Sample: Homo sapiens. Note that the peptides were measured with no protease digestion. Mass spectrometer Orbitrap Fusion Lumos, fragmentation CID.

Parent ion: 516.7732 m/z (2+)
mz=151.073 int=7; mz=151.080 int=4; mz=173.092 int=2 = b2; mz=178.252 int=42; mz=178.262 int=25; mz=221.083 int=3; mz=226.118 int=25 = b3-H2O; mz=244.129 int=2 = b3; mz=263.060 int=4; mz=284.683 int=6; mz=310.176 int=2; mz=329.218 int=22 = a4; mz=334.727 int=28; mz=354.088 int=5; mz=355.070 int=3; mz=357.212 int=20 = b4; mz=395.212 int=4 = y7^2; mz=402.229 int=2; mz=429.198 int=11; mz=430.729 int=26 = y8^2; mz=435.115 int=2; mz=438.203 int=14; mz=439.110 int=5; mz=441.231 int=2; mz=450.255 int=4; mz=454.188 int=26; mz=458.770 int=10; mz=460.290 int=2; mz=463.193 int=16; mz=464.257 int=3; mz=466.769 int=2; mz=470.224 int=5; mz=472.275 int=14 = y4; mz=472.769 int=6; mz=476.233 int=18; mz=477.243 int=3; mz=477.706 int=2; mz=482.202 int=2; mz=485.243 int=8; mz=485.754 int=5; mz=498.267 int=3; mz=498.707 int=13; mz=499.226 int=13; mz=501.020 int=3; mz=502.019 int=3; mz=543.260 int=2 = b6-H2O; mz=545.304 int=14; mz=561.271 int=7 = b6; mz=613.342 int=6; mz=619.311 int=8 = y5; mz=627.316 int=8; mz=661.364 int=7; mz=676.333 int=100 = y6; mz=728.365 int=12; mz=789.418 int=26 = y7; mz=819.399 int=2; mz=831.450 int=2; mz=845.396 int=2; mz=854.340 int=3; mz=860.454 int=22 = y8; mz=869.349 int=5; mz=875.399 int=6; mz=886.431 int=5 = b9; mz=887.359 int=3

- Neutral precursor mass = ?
  Neutral mass = 2 × (m/z − 1.00728) = 1031.532 Da.

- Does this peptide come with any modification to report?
  Yes, it carries oxidation on M6.

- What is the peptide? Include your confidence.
  ATAIGM[+15.9949]PVEK
Confidence: 99%